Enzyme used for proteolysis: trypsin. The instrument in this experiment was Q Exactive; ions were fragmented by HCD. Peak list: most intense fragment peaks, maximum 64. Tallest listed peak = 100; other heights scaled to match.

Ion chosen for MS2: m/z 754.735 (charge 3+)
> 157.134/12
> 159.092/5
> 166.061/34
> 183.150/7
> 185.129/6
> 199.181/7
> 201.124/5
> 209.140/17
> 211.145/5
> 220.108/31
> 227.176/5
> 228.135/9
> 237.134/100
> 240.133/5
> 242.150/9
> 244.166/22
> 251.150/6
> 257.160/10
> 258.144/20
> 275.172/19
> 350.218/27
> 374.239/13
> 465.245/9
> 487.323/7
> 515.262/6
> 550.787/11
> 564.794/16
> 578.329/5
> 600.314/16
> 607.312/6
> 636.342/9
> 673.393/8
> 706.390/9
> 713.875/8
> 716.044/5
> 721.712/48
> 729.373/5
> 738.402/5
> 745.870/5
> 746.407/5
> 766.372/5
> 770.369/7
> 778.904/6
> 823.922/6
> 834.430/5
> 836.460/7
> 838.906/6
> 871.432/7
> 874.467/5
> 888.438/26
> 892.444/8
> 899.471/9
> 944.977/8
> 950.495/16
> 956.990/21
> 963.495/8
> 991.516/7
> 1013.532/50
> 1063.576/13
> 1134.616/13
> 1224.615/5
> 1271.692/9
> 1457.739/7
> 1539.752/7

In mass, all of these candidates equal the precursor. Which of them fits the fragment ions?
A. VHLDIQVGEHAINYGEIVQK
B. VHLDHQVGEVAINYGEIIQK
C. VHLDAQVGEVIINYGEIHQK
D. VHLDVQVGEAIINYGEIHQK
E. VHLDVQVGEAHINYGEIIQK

The answer is VHLDIQVGEHAINYGEIVQK, option A.

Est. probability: 99%
Annotation: 157.134 (int AI-CO), 185.129 (int AI), 209.140 (a2), 228.135 (int QV), 237.134 (b2), 242.150 (int IQ), 244.166 (y4²⁺), 251.150 (int HL), 257.160 (y2-H2O), 258.144 (y2-NH3), 275.172 (y2), 350.218 (b3), 374.239 (y3), 465.245 (b4), 487.323 (y4), 564.794 (b10²⁺), 578.329 (b5), 600.314 (b11²⁺), 636.342 (y11²⁺), 673.393 (y6), 706.390 (b6), 713.875 (b13²⁺), 721.712 (y19³⁺), 729.373 (y13²⁺), 778.904 (y14²⁺), 823.922 (b15²⁺), 834.430 (y15-NH3²⁺), 836.460 (y7), 888.438 (b16²⁺), 899.471 (y16²⁺), 944.977 (b17²⁺), 950.495 (y8), 956.990 (y17²⁺), 991.516 (b9), 1013.532 (y18²⁺), 1063.576 (y9), 1134.616 (y10), 1457.739 (y13)